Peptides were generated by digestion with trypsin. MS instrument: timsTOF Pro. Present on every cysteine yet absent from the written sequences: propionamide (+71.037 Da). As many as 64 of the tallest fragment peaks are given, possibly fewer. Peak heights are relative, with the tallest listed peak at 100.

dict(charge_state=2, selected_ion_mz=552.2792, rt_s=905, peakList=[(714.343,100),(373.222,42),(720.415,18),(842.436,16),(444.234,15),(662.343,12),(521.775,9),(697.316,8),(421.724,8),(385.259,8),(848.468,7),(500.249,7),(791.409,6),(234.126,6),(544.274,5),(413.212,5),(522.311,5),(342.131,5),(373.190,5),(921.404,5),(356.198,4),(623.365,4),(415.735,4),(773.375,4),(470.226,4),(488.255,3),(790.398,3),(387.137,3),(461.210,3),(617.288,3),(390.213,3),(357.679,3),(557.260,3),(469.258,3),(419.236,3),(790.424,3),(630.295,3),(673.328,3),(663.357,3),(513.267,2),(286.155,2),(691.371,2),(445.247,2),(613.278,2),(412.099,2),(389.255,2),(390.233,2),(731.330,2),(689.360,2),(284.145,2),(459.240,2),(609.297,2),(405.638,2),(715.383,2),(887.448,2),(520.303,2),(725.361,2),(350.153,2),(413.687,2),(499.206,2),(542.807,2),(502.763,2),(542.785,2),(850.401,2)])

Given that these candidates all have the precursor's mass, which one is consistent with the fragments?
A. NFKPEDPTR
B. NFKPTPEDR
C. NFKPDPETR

A
Count the b and y ions that match: 9 for A, 6 for B and 6 for C.

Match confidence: almost certain, 99%
Peaks accounted for:
y3	373.222
y4	488.255
y5	617.288
y6	714.343
y6++	357.679
y7	842.436
y7++	421.724
b3	390.213
b6	731.330
y3-NH3	356.198
y6-NH3	697.316
y7-NH3++	413.212
b3-NH3	373.190
b4-H2O	469.258
a2	234.126
internal PED	342.131
internal KPED	470.226